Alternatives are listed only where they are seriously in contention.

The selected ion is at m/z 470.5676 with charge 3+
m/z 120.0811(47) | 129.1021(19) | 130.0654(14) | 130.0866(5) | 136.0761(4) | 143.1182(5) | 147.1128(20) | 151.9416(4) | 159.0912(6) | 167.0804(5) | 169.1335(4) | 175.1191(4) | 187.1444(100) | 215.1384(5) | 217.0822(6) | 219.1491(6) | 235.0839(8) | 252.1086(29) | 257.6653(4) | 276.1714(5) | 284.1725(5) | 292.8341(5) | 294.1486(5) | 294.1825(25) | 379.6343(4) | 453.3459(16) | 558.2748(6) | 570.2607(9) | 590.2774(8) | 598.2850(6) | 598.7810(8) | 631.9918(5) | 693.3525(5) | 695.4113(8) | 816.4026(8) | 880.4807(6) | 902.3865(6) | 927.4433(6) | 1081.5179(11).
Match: TINHQFVM[+15.9949]EFK
Reliability: very strong, 99%
Molecular formula: C64H96N16O18S
Calculated monoisotopic mass: 1408.6809 Da
Matched intensity: 66%
Backbone bonds with an ion: 6 of 10
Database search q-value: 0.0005
Order not shown by the fragments: T1-I2, H4-Q5, F6-V7, M8-E9
Assigned peaks:
a2 187.14
imm. F 120.08
int. NH 252.11
y2 294.18
y1 147.11
y1-H2O 129.10
y8 1081.52
y4 570.26
y9++ iso1 598.78
y6 816.40
y9++ 598.29
y1-NH3 130.09
b2 215.14
y2-H2O 276.17

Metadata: The study's record names Spodoptera frugiperda and Trichoplusia ni. Sample conditions: strain: High Five; material: cells; extract: tryptic peptides, high pH reversed-phase prefractionated; method: MaxQuant Andromeda peak list, HCD FTMS. The peptides come from proteins digested with trypsin. Charge deconvolution was applied to those fragments whose charge was readable.